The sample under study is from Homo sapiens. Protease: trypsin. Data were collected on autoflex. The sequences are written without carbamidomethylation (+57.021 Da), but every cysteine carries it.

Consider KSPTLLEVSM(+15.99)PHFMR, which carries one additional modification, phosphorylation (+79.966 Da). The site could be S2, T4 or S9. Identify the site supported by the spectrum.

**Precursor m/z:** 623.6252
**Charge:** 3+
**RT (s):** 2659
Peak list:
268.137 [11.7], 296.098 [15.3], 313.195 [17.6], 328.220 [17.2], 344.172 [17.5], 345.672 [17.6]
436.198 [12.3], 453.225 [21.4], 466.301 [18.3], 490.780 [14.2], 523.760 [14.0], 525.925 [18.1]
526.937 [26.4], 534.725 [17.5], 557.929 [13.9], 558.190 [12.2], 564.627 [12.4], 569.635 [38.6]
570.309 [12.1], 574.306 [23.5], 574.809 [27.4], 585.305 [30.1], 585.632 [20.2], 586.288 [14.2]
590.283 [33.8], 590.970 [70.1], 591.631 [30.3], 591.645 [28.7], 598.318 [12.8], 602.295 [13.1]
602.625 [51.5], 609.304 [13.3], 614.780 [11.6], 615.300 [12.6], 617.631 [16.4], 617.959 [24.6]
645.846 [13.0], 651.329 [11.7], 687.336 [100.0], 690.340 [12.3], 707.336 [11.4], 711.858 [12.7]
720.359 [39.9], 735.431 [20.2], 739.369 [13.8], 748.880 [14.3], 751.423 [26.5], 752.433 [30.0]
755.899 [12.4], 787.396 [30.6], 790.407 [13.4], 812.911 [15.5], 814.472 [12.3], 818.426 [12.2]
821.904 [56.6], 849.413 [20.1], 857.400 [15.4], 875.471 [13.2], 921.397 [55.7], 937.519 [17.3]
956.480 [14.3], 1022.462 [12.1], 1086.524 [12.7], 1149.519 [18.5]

The assignment to S2 agrees with b2 at 296.098 and y13 2+ at 787.396, while the assignment to T4 does not. The evidence from b6 at 720.359, y13 2+ at 787.396 and y7 at 921.397 fits S2 and not S9. So it is S2: KS(+79.97)PTLLEVSM(+15.99)PHFMR.

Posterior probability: 0.95
Peak labels: {"296.098": "b2", "328.220": "internal TLL", "344.172": "y5 2+", "436.198": "y3-NH3", "453.225": "y3", "590.283": "y4", "590.970": "precursor-H3PO4 3+", "602.295": "precursor-CH4SO 3+", "617.631": "precursor-H2O 3+", "617.959": "precursor-NH3 3+", "687.336": "y5", "720.359": "b6", "751.423": "b7-H3PO4", "787.396": "y13 2+", "821.904": "y14-H3PO4 2+", "849.413": "b7", "857.400": "y7-CH4SO", "921.397": "y7", "937.519": "b9-H3PO4", "1149.519": "y9"}